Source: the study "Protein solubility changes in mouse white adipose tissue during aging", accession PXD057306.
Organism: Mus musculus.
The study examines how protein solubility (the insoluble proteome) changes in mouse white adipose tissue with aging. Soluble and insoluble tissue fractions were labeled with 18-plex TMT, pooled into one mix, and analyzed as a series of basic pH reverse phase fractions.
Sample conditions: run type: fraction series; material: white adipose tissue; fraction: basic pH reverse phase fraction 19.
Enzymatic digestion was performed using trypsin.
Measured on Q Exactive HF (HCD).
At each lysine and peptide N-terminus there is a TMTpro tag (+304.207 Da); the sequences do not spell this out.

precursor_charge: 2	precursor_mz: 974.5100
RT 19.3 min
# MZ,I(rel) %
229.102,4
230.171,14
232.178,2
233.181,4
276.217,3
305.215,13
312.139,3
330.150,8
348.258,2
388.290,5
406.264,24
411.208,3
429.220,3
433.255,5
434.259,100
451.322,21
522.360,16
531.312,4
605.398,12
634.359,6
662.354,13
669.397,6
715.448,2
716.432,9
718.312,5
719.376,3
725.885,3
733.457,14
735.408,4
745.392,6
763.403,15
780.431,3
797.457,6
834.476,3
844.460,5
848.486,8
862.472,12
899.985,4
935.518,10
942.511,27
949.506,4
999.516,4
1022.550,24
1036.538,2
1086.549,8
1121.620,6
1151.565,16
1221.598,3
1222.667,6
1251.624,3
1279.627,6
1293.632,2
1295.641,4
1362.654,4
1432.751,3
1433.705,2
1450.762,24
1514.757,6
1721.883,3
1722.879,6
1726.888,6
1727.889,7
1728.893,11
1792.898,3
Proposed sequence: EPMTVSSDQM[+15.9949]AK (prob. 0.99)
Elemental formula: C69[13C]14H140N16[15N]4O28S2
Calculated mass: 1946.9938 Da
Mass error: +6.0 ppm
Cleavages seen: 11 of 11
Organism: Mus musculus
Fragment ions: 229.102 PM internal, 305.215 tag ion, 312.139 PMT-H2O internal, 330.150 PMT internal, 406.264 a1, 429.220 PMTV internal, 434.259 b1, 451.322 y1, 522.360 y2, 531.312 b2, 605.398 y3-CH4SO, 634.359 a3, 662.354 b3, 669.397 y3, 733.457 y4-CH4SO, 735.408 a4, 745.392 b4-H2O, 763.403 b4, 780.431 y4-NH3, 797.457 y4, 834.476 a5, 844.460 b5-H2O, 848.486 y5-CH4SO, 862.472 b5, 935.518 y6-CH4SO, 942.511 p-CH4SO 2+, 949.506 b6, 999.516 y6, 1022.550 y7-CH4SO, 1036.538 b7, 1086.549 y7, 1121.620 y8-CH4SO, 1151.565 b8, 1222.667 y9-CH4SO, 1251.624 a9, 1279.627 b9, 1362.654 b10-CH4SO, 1433.705 b11-CH4SO, 1450.762 y11-CH4SO, 1514.757 y11